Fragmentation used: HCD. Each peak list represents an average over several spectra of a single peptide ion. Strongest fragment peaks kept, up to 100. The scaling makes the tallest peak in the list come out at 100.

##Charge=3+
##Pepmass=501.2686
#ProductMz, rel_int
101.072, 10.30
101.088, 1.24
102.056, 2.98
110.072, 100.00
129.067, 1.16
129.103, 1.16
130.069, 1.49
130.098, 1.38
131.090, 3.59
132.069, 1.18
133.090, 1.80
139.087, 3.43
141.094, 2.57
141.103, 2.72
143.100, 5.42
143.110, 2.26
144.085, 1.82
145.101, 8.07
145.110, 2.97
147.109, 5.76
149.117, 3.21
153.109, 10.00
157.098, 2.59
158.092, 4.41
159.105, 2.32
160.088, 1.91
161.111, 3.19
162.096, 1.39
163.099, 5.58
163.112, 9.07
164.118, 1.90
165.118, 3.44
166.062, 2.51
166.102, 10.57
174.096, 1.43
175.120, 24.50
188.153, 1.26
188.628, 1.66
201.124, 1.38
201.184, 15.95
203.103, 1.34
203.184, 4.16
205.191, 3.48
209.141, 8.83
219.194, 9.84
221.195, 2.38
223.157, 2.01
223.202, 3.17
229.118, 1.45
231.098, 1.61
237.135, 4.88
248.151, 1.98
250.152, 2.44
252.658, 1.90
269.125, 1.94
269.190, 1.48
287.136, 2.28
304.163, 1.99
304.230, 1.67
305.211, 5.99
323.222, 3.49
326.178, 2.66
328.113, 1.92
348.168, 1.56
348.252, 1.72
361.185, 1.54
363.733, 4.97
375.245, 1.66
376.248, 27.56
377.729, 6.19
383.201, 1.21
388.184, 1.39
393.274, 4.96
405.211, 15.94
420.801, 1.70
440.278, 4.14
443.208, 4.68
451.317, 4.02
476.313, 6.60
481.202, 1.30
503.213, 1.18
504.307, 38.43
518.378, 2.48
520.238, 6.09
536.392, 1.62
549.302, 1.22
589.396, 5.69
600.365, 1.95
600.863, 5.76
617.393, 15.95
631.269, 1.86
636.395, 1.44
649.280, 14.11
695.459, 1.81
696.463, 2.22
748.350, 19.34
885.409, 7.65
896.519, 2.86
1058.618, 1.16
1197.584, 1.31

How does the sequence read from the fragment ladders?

The uncharged mass of the precursor at m/z 501.2686 (3+) is 1500.784 Da.

Take water plus a proton (19.018) as the start and read the y series from the C-terminus:
y1 175.120: +156.102 = R
y2 304.163: +129.043 = E
y3 405.211: +101.048 = T
y4 520.238: +115.027 = D
y5 649.280: +129.042 = E
y6 748.350: +99.070 = V
y7 885.409: +137.059 = H
From the last y ion to the intact peptide (MH+): 616.38 = an unread stretch

Start at 1.007 (a proton) and follow the b series from the N-terminus:
b1 376.248: +375.241 = A with the terminal +304.21
b2 504.307: +128.059 = Q
b3 617.393: +113.086 = L/I

Record: peptide [iTRAQ8plex]-AQIHVEDTER, matched; mass 1500.784 Da, calculated. The steps do not tell L from I, so the letters chosen there are not shown by the ladders.

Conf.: 99%
Ion assignments: 101.072 = Imm-Q, 102.056 = Imm-E, 110.072 = Imm-H, 158.092 = y1-NH3, 175.120 = y1, 201.124 = VE-CO internal, 203.103 = TE-CO internal, 209.141 = HV-CO internal, 229.118 = VE internal, 231.098 = TE internal, 237.135 = HV internal, 287.136 = y2-NH3, 304.163 = y2, 305.211 = tag ion, 348.252 = a1, 376.248 = b1, 377.729 = b4++, 388.184 = y3-NH3, 405.211 = y3, 443.208 = y7++, 476.313 = a2, 481.202 = HVED internal, 503.213 = y4-NH3, 504.307 = b2, 520.238 = y4, 549.302 = b7++, 589.396 = a3, 600.365 = b3-NH3, 617.393 = b3, 631.269 = y5-H2O, 649.280 = y5, 748.350 = y6, 885.409 = y7